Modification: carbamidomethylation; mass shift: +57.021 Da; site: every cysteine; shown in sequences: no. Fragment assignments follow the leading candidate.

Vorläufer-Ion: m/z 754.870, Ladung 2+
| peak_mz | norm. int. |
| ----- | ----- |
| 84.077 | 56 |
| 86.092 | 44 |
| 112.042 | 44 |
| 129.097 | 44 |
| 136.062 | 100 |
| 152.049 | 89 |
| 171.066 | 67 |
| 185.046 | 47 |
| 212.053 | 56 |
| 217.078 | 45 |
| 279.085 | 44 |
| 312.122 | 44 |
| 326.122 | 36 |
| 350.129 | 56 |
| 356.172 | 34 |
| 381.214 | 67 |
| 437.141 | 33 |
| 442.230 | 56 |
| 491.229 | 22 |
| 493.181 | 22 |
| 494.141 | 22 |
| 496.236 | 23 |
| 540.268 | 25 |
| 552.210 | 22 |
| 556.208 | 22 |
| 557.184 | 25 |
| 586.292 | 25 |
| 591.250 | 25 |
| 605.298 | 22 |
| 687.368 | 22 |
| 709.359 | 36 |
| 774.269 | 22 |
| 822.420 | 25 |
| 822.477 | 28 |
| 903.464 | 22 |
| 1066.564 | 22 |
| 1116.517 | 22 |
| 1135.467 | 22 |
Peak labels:
381.214,y3 +YAK
496.236,y4 +D
709.359,y6 +NV
822.420,y7 +L
217.078,b2 +TD
556.208,b5-H2O
557.184,b5-NH3
Best match: TDDNQILNVDYAK - fairly confident
Modifications: none | Formula: C64H101N17O25 | Intensity explained: 17% | Source protein: 3D-(3,5/4)-trihydroxycyclohexane-1,2-dione hydrolase (iolD, P42415) | Location: 544-556 | Observed mass: 1507.725 Da | Order not fixed by the main ion series: T1-D2, D3-I6, N8-V9, Y11-K13

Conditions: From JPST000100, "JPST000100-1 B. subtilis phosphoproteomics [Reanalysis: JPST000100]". In terms of species, the sample is from Bacillus subtilis. Sample conditions: extract: phosphopeptide enrichment. The protease here was trypsin. MS instrument: TripleTOF 5600.